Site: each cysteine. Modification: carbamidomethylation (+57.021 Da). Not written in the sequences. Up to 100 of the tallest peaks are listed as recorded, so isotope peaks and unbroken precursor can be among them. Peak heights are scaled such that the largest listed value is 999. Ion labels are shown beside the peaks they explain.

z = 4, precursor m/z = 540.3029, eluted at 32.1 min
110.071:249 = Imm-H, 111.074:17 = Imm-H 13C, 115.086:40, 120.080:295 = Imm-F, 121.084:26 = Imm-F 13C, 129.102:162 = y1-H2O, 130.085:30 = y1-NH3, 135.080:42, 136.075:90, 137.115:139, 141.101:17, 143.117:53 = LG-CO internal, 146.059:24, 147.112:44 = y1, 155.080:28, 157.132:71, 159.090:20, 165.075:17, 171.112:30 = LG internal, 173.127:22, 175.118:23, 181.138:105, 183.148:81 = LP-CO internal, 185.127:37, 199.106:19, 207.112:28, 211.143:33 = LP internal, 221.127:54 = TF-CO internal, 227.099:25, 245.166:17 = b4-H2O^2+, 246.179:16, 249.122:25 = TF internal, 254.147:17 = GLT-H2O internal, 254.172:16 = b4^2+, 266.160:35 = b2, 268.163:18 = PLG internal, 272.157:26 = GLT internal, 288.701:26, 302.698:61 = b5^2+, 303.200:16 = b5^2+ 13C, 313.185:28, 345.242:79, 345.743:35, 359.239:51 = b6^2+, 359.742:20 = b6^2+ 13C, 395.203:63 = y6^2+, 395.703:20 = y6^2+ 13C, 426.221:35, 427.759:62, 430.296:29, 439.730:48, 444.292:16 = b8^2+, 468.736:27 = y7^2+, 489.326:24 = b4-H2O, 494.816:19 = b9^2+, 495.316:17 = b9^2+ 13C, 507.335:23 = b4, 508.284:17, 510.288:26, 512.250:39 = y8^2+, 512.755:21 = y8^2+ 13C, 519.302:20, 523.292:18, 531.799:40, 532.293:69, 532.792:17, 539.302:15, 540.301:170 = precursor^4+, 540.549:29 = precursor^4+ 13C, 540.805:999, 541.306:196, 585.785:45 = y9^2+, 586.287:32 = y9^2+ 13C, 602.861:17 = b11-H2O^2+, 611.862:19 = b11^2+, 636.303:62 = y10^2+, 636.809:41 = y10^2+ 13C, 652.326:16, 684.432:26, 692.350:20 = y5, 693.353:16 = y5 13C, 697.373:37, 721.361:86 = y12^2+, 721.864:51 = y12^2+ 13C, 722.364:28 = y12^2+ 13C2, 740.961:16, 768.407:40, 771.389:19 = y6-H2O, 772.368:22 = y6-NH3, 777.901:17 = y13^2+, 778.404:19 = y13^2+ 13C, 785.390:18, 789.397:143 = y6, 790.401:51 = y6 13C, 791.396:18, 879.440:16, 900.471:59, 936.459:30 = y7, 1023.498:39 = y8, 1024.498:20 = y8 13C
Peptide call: HKKLPLGLTFSFPCRQTK
Match confidence: secure, 99%
Mods: only the fixed ones; Calculated monoisotopic mass: 2157.1881 Da; Share of listed intensity explained: 49%; Protein: Hexokinase HKDC1 (HKDC1, Q2TB90); Species: Homo sapiens

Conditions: Organism of origin: Homo sapiens. Experimental condition: material: primary proximal tubular epithelial cells; method: SILAC spike-in (heavy reference), Q Exactive. The technique used to fragment the peptides was HCD.